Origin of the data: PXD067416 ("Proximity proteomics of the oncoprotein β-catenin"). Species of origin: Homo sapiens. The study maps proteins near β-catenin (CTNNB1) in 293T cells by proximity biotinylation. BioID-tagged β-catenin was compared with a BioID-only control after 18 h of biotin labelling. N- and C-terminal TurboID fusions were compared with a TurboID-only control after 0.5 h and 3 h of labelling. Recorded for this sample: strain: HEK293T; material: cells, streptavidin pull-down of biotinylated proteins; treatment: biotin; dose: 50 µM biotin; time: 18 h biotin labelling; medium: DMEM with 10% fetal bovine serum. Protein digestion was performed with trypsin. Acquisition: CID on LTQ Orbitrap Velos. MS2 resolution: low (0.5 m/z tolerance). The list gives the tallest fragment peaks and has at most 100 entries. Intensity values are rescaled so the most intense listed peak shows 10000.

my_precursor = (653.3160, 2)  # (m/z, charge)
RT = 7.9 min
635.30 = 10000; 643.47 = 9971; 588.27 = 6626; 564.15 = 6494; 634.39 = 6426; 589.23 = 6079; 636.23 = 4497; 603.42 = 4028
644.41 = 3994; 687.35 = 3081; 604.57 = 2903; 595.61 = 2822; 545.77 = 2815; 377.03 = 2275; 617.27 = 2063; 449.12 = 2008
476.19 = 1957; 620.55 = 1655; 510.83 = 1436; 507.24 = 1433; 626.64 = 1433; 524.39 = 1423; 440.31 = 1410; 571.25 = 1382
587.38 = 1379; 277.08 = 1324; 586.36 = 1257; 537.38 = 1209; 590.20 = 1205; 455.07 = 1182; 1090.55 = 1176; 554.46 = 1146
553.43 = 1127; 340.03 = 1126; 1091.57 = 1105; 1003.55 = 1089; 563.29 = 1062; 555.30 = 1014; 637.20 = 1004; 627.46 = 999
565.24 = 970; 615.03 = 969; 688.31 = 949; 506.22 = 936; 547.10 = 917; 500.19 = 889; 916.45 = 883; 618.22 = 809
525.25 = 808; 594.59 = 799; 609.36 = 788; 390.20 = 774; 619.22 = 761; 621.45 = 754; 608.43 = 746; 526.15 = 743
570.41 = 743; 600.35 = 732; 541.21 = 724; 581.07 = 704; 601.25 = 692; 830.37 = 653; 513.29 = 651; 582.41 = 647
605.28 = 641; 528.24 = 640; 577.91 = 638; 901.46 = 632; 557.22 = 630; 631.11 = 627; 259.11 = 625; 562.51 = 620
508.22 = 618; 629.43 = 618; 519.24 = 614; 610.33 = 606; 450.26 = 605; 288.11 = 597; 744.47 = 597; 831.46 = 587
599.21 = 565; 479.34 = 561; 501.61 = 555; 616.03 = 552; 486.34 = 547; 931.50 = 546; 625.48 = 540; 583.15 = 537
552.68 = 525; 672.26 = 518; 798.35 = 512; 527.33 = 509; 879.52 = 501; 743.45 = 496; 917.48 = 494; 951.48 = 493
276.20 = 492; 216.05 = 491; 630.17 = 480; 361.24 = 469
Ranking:
1) SQSSTQPAEKDK - high, 90%
Elemental formula: C52H88N16O23 | Calculated mass: 1304.6208 Da | Mass error: -2.6 ppm | From protein: Serine/threonine-protein phosphatase 1 regulatory subunit 10 (PPP1R10, Q96QC0) | Position in protein: 146-157 | Organism: Homo sapiens | Residues the ladder does not order: S1-Q2, S4-Q6, P7-A8, E9-K12
Peak annotations:
b2	216.05
y4	519.24
y10++	545.77
y6	687.35
y6 M+1	688.31
y7-NH3	798.35
y8 or b9	916.45
y9	1003.55
y10	1090.55